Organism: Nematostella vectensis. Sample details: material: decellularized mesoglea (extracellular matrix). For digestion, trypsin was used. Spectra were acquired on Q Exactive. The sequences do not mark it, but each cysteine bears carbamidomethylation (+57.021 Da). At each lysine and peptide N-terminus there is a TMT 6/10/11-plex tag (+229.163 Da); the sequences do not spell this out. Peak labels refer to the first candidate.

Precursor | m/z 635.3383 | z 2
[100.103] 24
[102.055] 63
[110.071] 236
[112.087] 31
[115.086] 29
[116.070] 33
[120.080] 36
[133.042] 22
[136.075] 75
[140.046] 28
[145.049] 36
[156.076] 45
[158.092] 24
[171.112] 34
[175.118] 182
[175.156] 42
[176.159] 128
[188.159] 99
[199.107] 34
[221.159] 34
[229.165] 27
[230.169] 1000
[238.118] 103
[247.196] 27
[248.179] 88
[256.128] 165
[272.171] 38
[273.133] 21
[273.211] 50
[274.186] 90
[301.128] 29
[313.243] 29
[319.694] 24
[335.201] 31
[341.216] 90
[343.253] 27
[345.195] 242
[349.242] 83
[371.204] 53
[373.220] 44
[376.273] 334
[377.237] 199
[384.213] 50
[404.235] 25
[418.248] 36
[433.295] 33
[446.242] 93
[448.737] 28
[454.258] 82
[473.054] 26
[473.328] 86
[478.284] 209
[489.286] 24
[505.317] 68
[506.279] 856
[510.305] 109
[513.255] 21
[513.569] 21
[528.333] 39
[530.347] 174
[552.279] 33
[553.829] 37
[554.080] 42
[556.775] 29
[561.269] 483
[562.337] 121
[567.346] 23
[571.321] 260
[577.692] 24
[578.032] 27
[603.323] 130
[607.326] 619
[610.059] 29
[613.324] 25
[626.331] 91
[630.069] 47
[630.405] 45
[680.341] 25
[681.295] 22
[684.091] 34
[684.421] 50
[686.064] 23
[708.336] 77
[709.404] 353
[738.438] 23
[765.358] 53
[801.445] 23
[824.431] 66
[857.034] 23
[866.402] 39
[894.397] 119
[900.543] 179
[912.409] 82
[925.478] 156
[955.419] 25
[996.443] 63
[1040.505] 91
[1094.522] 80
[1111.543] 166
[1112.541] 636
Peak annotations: {"102.055": "imm. E", "120.080": "imm. F", "230.169": "intact tag", "345.195": "b1", "376.273": "y1", "418.248": "a2", "446.242": "b2", "505.317": "y2", "561.269": "b3", "562.337": "y3", "626.331": "parent-H2O++", "680.341": "a4", "708.336": "b4", "709.404": "y4", "765.358": "b5", "824.431": "y5", "866.402": "a6", "894.397": "b6", "925.478": "y6"}
Assignment: DTDFGEK, probability 99%
Calculated mass: 1268.6654 Da; Error: -2.7 ppm; Matched intensity: 33%; Backbone bonds with an ion: 6 of 6; Species: Nematostella vectensis; Measured neutral mass: 1268.662 Da; Residues the ladder does not order: none